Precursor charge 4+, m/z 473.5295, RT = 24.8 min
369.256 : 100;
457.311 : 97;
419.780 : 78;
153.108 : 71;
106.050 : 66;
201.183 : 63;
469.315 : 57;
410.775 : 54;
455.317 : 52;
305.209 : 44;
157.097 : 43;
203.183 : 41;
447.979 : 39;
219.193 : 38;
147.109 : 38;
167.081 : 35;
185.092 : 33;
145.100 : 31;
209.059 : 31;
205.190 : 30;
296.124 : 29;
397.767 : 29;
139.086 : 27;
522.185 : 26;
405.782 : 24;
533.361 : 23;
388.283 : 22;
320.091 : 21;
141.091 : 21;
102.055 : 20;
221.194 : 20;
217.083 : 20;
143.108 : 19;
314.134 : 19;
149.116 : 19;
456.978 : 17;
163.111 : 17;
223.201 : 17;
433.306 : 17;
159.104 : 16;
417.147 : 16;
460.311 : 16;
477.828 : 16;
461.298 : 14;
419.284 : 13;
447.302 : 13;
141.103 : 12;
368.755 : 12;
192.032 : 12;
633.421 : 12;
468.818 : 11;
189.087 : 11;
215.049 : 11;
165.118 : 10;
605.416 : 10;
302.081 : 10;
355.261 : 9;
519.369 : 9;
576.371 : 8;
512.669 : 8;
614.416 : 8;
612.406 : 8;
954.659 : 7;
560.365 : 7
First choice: [iTRAQ8plex]-K[iTRAQ8plex]TVK[iTRAQ8plex]PSECS, probability 0.99
Mods: an iTRAQ 8-plex tag on the N-terminus, an iTRAQ 8-plex tag on K1 and an iTRAQ 8-plex tag on K4
Chemical formula: C61[13C]21H143N20[15N]3O24S
Monoisotopic mass: 1890.1013 Da
Bond coverage: 6 of 8
Stretches of unproven order: P5-E7
Ion assignments: imm E at 102.055, y1+ at 106.050, y2+ at 209.059, PSE-H2O internal at 296.124, tag ion at 305.209, PSE internal at 314.134, y3-H2O+ at 320.091, b1++ at 369.256, b2-H2O++ at 410.775, b2++ at 419.780, b4+++ at 457.311, b3-H2O++ at 460.311, b3++ at 469.315, y5+ at 522.185, TVK[iTRAQ8plex] internal at 633.421

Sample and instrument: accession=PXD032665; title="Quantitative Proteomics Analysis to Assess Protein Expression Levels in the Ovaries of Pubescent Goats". Species of origin: Capra hircus. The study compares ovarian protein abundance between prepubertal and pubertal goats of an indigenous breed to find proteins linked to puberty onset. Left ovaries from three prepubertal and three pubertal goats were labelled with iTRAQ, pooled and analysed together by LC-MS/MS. Sample details: strain: Anhui white goat; material: ovary; itraq mix: prepubertal and pubertal ovaries. Digested with trypsin. Recorded on Q Exactive HF.